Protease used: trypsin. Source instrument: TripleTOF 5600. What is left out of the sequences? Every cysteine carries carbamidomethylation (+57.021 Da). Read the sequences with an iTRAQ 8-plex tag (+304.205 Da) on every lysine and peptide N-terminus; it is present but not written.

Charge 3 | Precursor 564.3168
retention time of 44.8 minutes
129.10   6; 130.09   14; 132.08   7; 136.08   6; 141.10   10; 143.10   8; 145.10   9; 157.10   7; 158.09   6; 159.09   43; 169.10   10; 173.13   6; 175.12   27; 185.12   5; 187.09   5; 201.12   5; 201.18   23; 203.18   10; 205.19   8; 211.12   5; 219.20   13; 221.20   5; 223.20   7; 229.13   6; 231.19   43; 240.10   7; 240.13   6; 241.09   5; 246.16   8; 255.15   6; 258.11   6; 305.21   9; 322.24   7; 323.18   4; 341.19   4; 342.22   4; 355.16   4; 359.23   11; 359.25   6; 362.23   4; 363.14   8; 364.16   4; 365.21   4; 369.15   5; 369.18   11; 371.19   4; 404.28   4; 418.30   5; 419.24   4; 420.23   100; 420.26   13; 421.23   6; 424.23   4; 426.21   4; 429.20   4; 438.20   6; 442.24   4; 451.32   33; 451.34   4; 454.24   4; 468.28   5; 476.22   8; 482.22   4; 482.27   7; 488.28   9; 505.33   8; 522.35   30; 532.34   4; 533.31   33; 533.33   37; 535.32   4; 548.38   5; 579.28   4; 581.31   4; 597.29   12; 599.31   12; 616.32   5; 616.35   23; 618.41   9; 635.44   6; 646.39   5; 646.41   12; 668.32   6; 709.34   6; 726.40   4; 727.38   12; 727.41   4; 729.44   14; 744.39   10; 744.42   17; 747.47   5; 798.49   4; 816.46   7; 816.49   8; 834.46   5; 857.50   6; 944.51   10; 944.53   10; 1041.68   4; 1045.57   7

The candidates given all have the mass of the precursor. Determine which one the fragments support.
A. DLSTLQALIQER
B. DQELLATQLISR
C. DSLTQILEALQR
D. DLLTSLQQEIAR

Selected: D, DLLTSLQQEIAR.

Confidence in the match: secure, 99%
Fragment matches:
158.09  y1-NH3
175.12  y1
229.13  y2-NH3
342.22  y3-NH3
359.23  y3
371.19  QEI internal
420.23  b1
488.28  y4
505.33  a2
533.33  b2
599.31  y5-NH3
616.35  y5
618.41  a3
646.41  b3
726.40  y6-H2O
727.38  y6-NH3
729.44  b4-H2O
744.39  y6
747.47  b4
816.49  b5-H2O
857.50  y7
944.51  y8
1045.57  y9